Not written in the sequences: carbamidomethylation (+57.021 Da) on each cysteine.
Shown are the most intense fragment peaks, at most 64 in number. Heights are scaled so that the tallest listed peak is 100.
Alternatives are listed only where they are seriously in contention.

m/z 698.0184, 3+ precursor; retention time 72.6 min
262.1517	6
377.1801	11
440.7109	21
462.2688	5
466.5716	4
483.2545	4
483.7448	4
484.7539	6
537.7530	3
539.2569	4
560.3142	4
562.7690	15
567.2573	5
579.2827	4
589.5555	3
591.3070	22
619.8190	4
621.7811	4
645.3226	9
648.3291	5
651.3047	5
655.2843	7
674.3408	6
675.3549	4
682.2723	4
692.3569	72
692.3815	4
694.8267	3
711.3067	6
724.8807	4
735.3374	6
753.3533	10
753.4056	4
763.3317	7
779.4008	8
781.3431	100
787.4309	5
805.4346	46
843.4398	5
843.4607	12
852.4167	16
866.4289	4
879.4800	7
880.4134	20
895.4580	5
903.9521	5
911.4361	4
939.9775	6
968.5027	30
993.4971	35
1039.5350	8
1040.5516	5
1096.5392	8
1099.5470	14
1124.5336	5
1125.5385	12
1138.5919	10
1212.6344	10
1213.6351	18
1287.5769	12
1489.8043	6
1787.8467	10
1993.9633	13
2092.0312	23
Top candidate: VDAKDDHVLMYLTELSSR
Reliability: secure, 99%
Modifications: none
Chemical formula: C90H146N24O31S
Precursor mass error: +1.3 ppm
Explained intensity: 66%
Precursor neutral mass: 2091.033 Da
Fragment matches: 262.1517 (y2); 440.7109 (b8++); 462.2688 (y4); 484.7539 (y8++); 562.7690 (b10++); 591.3070 (y5); 674.3408 (y6-H2O); 692.3569 (y6); 724.8807 (y12++); 753.3533 (a7); 763.3317 (b7-H2O); 781.3431 (b7); 787.4309 (y7-H2O); 805.4346 (y7); 852.4167 (a8); 880.4134 (b8); 903.9521 (y15++); 968.5027 (y8); 993.4971 (b9); 1096.5392 (a10); 1099.5470 (y9); 1124.5336 (b10); 1212.6344 (y10); 2092.0312 (parent)

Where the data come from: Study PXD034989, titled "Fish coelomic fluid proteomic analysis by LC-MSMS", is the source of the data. Cleavage enzyme: trypsin. Instrument: timsTOF Pro.